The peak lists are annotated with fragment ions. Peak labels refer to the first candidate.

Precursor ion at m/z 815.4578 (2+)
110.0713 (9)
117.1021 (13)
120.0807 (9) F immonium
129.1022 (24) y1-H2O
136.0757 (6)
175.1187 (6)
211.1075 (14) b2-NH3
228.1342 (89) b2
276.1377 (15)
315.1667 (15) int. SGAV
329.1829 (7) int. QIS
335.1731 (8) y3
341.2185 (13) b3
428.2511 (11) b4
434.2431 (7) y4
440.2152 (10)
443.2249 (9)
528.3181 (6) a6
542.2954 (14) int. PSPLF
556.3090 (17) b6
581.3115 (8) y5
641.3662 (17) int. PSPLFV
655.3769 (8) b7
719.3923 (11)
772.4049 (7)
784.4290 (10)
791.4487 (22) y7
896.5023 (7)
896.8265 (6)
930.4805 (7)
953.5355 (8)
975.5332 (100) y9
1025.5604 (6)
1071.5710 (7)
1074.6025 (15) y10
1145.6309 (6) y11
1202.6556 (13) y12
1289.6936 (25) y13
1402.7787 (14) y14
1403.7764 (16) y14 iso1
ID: VQISGAVPSPLFVMGK
P(correct): 99%
Molecular formula: C75H124N18O20S | Explained intensity: 78% | Bond coverage: 10 of 15 | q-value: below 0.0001 | Protein match: Peptidase M60 domain-containing protein (Amuc_1514, B2ULE8) | Position in protein: 365-380 | Taxon: Akkermansia muciniphila | Precursor neutral mass: 1628.901 Da | Order not fixed by the main ion series: V1-Q2, P8-S9, P10-L11, M14-K16

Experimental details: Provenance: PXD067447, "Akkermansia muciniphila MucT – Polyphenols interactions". The sample originates from Akkermansia muciniphila ATCC BAA-835. Sample details: strain: MucT (ATCC BAA-835); material: cells; medium: basal medium; treatment: vehicle control; time: 12 h. Digestion of the proteins employed trypsin. Acquisition details: instrument Orbitrap Exploris 480, fragmentation HCD.